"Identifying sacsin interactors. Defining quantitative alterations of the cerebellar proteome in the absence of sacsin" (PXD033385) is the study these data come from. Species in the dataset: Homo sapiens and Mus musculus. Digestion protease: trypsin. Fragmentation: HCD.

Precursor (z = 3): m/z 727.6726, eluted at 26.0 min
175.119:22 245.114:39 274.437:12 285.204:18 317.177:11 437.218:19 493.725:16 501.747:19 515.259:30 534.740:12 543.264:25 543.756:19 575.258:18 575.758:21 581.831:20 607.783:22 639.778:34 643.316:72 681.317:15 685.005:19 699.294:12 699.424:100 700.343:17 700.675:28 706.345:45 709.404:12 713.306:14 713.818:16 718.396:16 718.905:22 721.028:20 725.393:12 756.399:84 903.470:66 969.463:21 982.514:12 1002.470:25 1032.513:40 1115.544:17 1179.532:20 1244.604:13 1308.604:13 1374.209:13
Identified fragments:
245.114 → y_2 +PE
515.259 → y_5 +RGG
643.316 → y_6 +Q
756.399 → y_7 +I
903.470 → y_8 +F
1032.513 → y_9 +E
285.204 → b_2 +RK
437.218 → b_7++
1002.470 → b_8 +E
575.258 → b_9++ +M(+15.99)
639.778 → b_10++ +E
713.306 → b_11++ +F
1115.544 → y_10-CH4SO
706.345 → precursor-CH4SO+++
575.758 → b_9++ isotope
Peptide matches:
1) RKPM(+15.99)SQEEM(+15.99)EFIQRGGPE: very strong
Chemical formula: C90H145N27O32S2
Precursor mass error: -1.4 ppm
Intensity explained: 49%
Observed mass: 2179.996 Da
Residues the ladder does not order: R1-K2, P3-E7, R14-G16, P17-E18